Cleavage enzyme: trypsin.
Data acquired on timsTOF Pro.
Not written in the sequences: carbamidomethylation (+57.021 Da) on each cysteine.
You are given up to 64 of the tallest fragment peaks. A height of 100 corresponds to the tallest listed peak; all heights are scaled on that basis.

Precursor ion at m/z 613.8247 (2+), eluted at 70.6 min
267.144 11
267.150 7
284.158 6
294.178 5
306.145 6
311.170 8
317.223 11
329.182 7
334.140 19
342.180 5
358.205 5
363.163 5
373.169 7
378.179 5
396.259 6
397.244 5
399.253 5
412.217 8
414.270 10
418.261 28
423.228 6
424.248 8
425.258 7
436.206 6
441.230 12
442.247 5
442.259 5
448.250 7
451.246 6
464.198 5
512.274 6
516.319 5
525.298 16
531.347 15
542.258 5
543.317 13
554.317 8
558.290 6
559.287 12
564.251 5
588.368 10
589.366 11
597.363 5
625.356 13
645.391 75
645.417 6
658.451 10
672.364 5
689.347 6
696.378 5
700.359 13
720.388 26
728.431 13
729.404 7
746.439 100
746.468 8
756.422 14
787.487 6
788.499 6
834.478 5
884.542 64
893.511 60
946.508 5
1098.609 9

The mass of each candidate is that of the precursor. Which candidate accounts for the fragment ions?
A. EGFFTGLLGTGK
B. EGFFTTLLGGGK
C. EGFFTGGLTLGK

C - EGFFTGGLTLGK. Totals of matched b and y ions: 5 for A, 4 for B and 8 for C.

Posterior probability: 0.99
Ion assignments:
y3: 317.22
y4: 418.26
y5: 531.35
y6: 588.37
y7: 645.39
y8: 746.44
y9: 893.51
b3: 334.14
y8-H2O: 728.43
y8-NH3: 729.40
y10-NH3++: 512.27
b5-H2O: 564.25
a3: 306.15
internal TGGL: 329.18
internal FTGG: 363.16